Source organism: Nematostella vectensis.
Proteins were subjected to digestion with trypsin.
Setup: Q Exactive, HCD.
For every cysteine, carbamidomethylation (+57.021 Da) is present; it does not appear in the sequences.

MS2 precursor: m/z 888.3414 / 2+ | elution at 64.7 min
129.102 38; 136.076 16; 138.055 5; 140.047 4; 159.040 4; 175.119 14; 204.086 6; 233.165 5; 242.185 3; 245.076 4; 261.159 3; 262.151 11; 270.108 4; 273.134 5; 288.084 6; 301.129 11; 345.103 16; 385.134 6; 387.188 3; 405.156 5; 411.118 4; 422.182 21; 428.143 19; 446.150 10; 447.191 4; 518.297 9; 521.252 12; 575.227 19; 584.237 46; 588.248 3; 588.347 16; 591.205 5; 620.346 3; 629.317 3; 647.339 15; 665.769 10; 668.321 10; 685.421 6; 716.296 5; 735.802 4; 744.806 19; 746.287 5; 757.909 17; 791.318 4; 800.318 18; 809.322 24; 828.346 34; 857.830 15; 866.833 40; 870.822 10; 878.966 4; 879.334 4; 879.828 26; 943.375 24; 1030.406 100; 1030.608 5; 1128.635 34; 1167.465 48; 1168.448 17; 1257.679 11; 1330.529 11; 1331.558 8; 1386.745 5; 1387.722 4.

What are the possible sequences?
(+43.01)-DEGTYHSDCFVCSR
Reliability: 90%

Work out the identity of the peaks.
mz,ion
175.119,y1 +R
262.151,y2 +S
422.182,y3 +C
521.252,y4 +V
668.321,y5 +F
828.346,y6 +C
943.375,y7 +D
1030.406,y8 +S
1167.465,y9 +H
584.237,y9²⁺
1330.529,y10 +Y
665.769,y10²⁺
716.296,y11²⁺ +T
744.806,y12²⁺ +G
809.322,y13²⁺ +E
159.040,b1 +(+43.01)-D
288.084,b2 +E
345.103,b3 +G
446.150,b4 +T
405.156,y3-NH3
575.227,y9-H2O²⁺
735.802,y12-H2O²⁺
800.318,y13-H2O²⁺
428.143,b4-H2O
591.205,b5-H2O
879.334,precursor-H2O²⁺
879.828,precursor-NH3²⁺
273.134,int YH-CO
301.129,int YH
136.076,imm. Y